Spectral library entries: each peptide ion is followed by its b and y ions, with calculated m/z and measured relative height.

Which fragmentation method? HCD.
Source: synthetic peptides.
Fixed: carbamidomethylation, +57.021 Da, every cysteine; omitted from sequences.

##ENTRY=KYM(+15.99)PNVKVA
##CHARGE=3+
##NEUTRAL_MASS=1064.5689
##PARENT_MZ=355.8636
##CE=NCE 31
"ProductMz","Abundance","assignment"
"189.123","15","y2"
"220.104","40","b3++"
"292.166","39","b2"
"314.195","8","y6++"
"317.218","38","y3"
"416.287","21","y4"
"439.201","100","b3"
"530.330","4","y5"
"536.254","4","b4"
"627.382","4","y6"
"650.297","6","b5"
"749.365","9","b6"

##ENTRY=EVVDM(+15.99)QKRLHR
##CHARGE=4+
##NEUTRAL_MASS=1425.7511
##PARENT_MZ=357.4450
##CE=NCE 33
"ProductMz","Abundance","assignment"
"175.119","88","y1"
"291.185","12","y4++"
"312.178","13","y2"
"328.855","8","y7+++"
"355.233","25","y5++"
"367.198","26","y8+++"
"400.221","7","y9+++"
"419.262","48","y6++"
"425.262","18","y3"
"492.780","33","y7++"
"550.293","100","y8++"
"599.827","6","y9++"

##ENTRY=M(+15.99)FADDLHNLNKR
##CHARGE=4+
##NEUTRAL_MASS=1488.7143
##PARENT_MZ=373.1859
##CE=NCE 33
"ProductMz","Abundance","assignment"
"152.111","2","y2++"
"175.119","73","y1"
"209.132","3","y3++"
"261.152","11","y6+++"
"265.674","5","y4++"
"295.111","5","b2"
"298.847","11","y7+++"
"303.214","44","y2"
"322.696","9","y5++"
"337.189","5","y8+++"
"375.532","2","y9+++"
"391.225","100","y6++"
"417.257","34","y3"
"447.767","21","y7++"
"505.281","15","y8++"
"530.341","27","y4"
"562.794","21","y9++"
"598.313","7","y10++"
"644.384","81","y5"
"709.286","3","b6"
"781.443","14","y6"
"894.527","1","y7"

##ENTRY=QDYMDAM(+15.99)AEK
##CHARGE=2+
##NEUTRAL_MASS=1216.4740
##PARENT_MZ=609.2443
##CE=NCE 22
"ProductMz","Abundance","assignment"
"147.113","14","y1"
"244.093","33","b2"
"276.155","8","y2"
"347.193","17","y3"
"406.170","12","y7++"
"407.156","17","b3"
"487.702","23","y8++"
"494.228","16","y4"
"538.197","3","b4"
"545.215","1","y9++"
"565.265","44","y5"
"653.224","2","b5"
"680.292","100","y6"
"724.261","1","b6"
"811.332","46","y7"
"871.296","1","b7"
"942.333","1","b8"
"974.396","34","y8"
"1071.376","2","b9"
"1089.423","10","y9"

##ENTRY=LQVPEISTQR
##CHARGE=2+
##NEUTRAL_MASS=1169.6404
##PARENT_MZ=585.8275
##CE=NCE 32
"ProductMz","Abundance","assignment"
"175.119","20","y1"
"242.150","86","b2"
"341.218","12","b3"
"415.722","17","y7++"
"465.256","9","y8++"
"604.341","9","y5"
"830.437","100","y7"
"929.505","25","y8"
"996.536","20","b9"

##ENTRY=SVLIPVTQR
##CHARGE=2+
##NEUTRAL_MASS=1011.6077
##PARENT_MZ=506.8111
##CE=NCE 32
"ProductMz","Abundance","assignment"
"175.119","4","y1"
"187.108","32","b2"
"300.192","38","b3"
"300.677","15","y5++"
"303.178","1","y2"
"357.219","1","y6++"
"404.225","4","y3"
"413.276","1","b4"
"503.294","3","y4"
"600.346","100","y5"
"713.430","12","y6"
"826.515","13","y7"